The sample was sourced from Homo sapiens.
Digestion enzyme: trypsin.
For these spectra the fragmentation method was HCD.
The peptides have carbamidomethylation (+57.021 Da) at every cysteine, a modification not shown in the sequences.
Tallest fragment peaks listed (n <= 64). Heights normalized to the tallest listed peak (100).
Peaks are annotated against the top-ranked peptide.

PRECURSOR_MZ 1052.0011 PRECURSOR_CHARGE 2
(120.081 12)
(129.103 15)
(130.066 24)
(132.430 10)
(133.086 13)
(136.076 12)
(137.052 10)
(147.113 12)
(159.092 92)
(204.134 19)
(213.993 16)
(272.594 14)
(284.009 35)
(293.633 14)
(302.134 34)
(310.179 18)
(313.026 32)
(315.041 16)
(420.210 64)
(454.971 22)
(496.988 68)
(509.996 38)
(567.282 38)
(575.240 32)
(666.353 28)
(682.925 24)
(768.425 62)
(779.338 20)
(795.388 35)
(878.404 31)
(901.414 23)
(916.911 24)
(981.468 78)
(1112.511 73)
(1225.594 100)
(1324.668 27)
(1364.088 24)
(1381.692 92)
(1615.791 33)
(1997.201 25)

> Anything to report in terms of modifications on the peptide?
No modification to report.

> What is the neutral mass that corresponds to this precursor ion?
The calculation (m/z − 1.00728) × 2 returns 2101.988 Da.

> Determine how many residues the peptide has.
It has 18 residues.

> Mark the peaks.
147.113 y1; 204.134 y2; 420.210 y4; 567.282 y5; 666.353 y6; 795.388 y7; 981.468 y8; 1112.511 y9; 1225.594 y10; 1324.668 y11; 1381.692 y12; 1615.791 y14; 302.134 b3; 575.240 b5; 779.338 b7; 878.404 b8; 129.103 y1-H2O; 120.081 imm(F); 159.092 imm(W)

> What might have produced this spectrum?
* SDVWSFGVLMWEVFSEGK, high

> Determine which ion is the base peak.
The ion observed at m/z 1225.594 is y10. It represents the last 10 residues (LMWEVFSEGK), charge 1+.

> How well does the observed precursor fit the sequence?
m/z calculated: 1051.9982. Resulting error: +2.7 ppm.